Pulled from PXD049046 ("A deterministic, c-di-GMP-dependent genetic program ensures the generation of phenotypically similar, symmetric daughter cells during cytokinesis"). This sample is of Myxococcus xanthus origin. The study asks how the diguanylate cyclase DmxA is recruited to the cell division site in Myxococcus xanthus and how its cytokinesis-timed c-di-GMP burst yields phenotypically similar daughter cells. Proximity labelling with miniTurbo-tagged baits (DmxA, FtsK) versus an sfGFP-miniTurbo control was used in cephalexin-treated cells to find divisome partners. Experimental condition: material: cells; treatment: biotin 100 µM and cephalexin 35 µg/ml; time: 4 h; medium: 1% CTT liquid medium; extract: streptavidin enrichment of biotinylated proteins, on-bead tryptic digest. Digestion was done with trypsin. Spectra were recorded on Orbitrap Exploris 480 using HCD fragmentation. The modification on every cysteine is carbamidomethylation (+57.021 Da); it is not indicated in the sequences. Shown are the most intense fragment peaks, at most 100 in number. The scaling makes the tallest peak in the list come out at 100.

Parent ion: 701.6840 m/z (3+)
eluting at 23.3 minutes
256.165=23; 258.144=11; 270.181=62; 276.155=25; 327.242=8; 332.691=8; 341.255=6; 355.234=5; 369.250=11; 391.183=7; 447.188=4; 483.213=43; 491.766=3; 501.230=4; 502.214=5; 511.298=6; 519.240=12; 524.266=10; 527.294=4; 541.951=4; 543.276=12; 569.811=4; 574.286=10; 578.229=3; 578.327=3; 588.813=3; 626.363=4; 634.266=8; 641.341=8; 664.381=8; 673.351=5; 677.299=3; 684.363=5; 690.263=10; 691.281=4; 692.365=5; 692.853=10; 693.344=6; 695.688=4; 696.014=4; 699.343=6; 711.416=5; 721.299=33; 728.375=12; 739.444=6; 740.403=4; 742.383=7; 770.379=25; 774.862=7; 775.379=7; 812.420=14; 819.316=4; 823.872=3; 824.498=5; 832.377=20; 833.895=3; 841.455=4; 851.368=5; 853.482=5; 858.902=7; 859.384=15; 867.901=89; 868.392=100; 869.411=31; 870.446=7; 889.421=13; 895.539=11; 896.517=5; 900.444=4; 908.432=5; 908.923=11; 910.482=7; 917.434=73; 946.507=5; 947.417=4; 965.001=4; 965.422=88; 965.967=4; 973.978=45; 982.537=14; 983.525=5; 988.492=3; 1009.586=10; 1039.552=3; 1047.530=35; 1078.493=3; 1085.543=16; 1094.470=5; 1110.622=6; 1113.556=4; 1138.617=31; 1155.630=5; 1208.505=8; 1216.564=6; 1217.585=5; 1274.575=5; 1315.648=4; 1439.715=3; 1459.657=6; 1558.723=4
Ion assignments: 276.155 -> y2 | 391.183 -> y3 | 519.240 -> y4 | 634.266 -> y5 | 721.299 -> y6 | 965.422 -> y8 | 483.213 -> y8^2 | 1094.470 -> y9 | 1208.505 -> y10 | 774.862 -> y13^2 | 832.377 -> y14^2 | 867.901 -> y15^2 | 917.434 -> y16^2 | 973.978 -> y17^2 | 270.181 -> b3 | 369.250 -> b4 | 711.416 -> b7 | 824.498 -> b8 | 895.539 -> b9 | 1009.586 -> b10 | 1138.617 -> b11 | 569.811 -> b11^2 | 258.144 -> y2-18 | 501.230 -> y4-18 | 502.214 -> y4-17 | 947.417 -> y8-18 | 823.872 -> y14-17^2 | 858.902 -> y15-18^2 | 859.384 -> y15-17^2 | 908.432 -> y16-18^2 | 908.923 -> y16-17^2 | 341.255 -> a4 | 1110.622 -> a11 | 695.688 -> parent-18^3 | 696.014 -> parent-17^3 | 447.188 -> internal PFSD
Assignment: GVLVADRLANEPFSDQDEK
Conf.: confident, 99%
Close rivals: none in contention
Chemical formula: C90H143N25O33
Error: +1.0 ppm
Bonds covered: 15 of 18
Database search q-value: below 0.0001
Precursor neutral mass: 2102.030 Da
Stretches of unproven order: G1-V2, P12-F13, E18-K19
Probably mixed in: M[Oxidation]EMGLVSSPAPVSEVGSGPEK [z=3] - 574.286 -> y6 | 578.229 -> b5 | 673.351 -> y7 | 677.299 -> b6 | 851.368 -> b8 | 889.421 -> y9 | 988.492 -> y10 | 1085.543 -> y11